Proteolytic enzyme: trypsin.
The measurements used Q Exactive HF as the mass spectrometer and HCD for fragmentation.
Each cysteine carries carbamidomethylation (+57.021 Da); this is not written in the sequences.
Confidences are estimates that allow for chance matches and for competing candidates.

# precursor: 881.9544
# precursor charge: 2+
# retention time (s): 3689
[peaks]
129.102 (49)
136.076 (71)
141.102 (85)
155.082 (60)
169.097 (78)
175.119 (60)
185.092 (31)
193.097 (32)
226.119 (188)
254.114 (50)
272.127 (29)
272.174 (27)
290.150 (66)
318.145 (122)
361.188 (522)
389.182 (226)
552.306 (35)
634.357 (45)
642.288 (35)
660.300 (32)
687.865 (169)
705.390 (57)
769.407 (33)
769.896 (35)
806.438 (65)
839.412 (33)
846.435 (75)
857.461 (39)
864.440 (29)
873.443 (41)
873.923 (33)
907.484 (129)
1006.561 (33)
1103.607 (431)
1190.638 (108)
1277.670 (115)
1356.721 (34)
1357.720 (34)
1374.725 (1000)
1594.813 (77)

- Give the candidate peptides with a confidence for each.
  APGYPSSPVTTASGTTLR [99%]

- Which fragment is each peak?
  y14 at 1374.725, a4 at 361.188, y11 at 1103.607, b4 at 389.182, b3 at 226.119, y14^2 at 687.865, y9 at 907.484, internal-PGY at 318.145, y13 at 1277.670, y12 at 1190.638, a2 at 141.102, b2 at 169.097, y16 at 1594.813, y17^2 at 846.435, Y immonium at 136.076, y8 at 806.438, internal-PG at 155.082, y1 at 175.119, y7 at 705.390, internal-PSS-H2O at 254.114, y6 at 634.357, parent-NH3^2 at 873.443, y11^2 at 552.306, b7-H2O at 642.288, y14-H2O iso1 at 1357.720, y14-H2O at 1356.721, y10 at 1006.561, b7 at 660.300, internal-PS at 185.092, internal-PSS at 272.127

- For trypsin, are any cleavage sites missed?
  Missed sites: 0.

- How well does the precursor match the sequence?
  By calculation the m/z is 881.9521, which means an error of +2.6 ppm.